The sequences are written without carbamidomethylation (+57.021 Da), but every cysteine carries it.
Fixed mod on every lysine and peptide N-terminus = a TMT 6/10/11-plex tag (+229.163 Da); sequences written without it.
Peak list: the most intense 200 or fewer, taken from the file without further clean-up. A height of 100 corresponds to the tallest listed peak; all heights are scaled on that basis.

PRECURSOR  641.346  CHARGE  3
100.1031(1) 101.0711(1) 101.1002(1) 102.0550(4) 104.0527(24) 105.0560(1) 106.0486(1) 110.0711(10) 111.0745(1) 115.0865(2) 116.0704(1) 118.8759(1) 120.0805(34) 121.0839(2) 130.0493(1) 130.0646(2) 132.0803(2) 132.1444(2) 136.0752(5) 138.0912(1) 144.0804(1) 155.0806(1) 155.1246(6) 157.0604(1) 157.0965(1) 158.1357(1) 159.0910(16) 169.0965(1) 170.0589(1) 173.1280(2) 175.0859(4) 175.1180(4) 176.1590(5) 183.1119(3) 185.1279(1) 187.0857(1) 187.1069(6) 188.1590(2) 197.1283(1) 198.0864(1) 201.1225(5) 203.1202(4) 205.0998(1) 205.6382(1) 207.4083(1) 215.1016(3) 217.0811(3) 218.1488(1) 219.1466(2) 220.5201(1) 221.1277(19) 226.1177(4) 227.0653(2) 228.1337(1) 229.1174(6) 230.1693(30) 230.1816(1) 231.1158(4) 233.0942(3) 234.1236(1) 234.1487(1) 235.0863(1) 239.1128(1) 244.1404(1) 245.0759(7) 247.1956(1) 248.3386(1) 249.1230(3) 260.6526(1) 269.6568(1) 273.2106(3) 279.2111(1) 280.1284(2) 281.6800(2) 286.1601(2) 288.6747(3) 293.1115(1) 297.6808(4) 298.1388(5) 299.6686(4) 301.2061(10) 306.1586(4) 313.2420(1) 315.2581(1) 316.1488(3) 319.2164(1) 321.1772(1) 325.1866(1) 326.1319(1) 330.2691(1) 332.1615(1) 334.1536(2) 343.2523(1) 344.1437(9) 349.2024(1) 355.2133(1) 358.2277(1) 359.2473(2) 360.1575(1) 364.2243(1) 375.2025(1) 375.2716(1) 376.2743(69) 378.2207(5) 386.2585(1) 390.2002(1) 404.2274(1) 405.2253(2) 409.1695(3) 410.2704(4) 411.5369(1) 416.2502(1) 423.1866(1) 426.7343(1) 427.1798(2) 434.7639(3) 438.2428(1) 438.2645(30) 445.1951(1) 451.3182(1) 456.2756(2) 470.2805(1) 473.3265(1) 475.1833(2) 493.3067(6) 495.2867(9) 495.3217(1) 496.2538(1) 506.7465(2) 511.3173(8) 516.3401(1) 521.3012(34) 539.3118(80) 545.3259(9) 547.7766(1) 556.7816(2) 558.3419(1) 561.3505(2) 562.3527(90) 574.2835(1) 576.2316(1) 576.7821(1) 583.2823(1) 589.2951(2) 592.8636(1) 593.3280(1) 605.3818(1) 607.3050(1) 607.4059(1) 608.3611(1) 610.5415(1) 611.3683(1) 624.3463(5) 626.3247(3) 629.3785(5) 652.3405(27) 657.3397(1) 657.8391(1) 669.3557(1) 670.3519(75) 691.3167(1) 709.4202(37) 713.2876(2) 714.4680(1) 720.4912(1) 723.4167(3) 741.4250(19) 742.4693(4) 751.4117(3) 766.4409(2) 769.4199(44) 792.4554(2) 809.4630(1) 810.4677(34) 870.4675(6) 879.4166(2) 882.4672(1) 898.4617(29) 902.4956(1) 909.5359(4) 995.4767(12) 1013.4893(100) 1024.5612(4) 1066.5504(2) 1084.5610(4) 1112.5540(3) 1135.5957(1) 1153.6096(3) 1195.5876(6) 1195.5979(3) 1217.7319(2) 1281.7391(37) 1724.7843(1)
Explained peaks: 102.0550 E immonium, 104.0527 M immonium, 105.0560 M immonium isotope, 110.0711 H immonium, 111.0745 H immonium isotope, 120.0805 F immonium, 121.0839 F immonium isotope, 159.0910 W immonium, 173.1280 VT-CO internal, 183.1119 VT-H2O internal, 187.1069 DV-CO internal, 201.1225 VT internal, 203.1202 MV-CO internal, 205.0998 TM-CO internal, 215.1016 DV internal, 217.0811 ED-CO internal, 221.1277 TF-CO internal, 227.0653 ED-H2O internal, 229.1174 VE internal, 230.1693 tag ion, 231.1158 MV internal, 233.0942 TM internal, 239.1128 HT internal, 245.0759 ED internal, 249.1230 TF internal, 273.2106 a1, 281.6800 y2++, 298.1388 DVT-H2O internal, 301.2061 b1, 306.1586 FW-CO internal, 316.1488 DVT internal, 326.1319 VED-H2O internal, 332.1615 TMV internal, 334.1536 FW internal, 344.1437 VED internal, 355.2133 y3++, 359.2473 y1-NH3, 360.1575 MVE internal, 376.2743 y1, 410.2704 a2, 438.2645 b2, 475.1833 MVED internal, 511.3173 a3, 521.3012 b3-H2O, 539.3118 b3, 545.3259 y2-NH3, 547.7766 b8-H2O++, 556.7816 b8++, 562.3527 y2, 607.3050 b9++, 652.3405 b4-H2O, 670.3519 b4, 709.4202 y3, 741.4250 a5, 751.4117 b5-H2O, 769.4199 b5, 792.4554 y4-H2O, 810.4677 y4, 870.4675 a6, 898.4617 b6, 909.5359 y5, 995.4767 b7-H2O, 1013.4893 b7, 1024.5612 y6, 1084.5610 a8, 1112.5540 b8, 1135.5957 y7-H2O, 1153.6096 y7, 1195.5979 b9-H2O
Top candidate: AHTMVEDVTFWK
How sure: confident
Close rivals: none close
Backbone bonds with an ion: 11 of 11; Protein: Clathrin heavy chain (NEMVEDRAFT_v1g163153, A7RVC0); Observed mass: 1921.016 Da; Order not fixed by the main ion series: none

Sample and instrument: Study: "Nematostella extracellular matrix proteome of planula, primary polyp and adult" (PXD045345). The biological material was derived from Nematostella vectensis. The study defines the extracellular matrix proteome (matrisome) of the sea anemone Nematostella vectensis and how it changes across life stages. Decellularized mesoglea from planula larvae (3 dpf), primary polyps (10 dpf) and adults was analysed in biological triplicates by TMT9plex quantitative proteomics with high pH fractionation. Sample conditions: material: decellularized mesoglea (extracellular matrix). The peptides result from digestion with trypsin. Data acquired on Q Exactive.